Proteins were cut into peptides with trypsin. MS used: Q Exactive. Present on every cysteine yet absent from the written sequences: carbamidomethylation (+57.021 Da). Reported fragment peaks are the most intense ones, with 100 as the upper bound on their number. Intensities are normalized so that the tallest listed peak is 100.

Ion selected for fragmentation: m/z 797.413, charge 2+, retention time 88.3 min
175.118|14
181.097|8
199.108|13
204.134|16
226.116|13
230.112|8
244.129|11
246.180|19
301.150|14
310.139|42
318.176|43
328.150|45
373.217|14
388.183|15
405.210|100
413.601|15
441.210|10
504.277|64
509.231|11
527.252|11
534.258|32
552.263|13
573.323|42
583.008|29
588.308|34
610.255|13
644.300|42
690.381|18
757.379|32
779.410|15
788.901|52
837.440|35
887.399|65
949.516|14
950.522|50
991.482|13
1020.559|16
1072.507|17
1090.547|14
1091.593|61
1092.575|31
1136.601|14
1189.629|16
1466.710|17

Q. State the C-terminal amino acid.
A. Lysine, written K.

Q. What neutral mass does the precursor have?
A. The m/z less the proton mass (1.00728), all multiplied by 2, is 1592.811 Da.

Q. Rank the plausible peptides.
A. KDNTGQIFSVVSNGK [0.99]

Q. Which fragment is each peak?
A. 204.134 y2, 226.116 b2-H2O, 244.129 b2, 301.150 y3-NH3, 318.176 y3, 388.183 y4-NH3, 405.210 y4, 441.210 b4-H2O, 504.277 y5, 644.300 b6, 690.381 y7, 757.379 b7, 788.901 parent-NH3++, 837.440 y8, 950.522 y9, 991.482 b9, 1090.547 b10, 1189.629 b11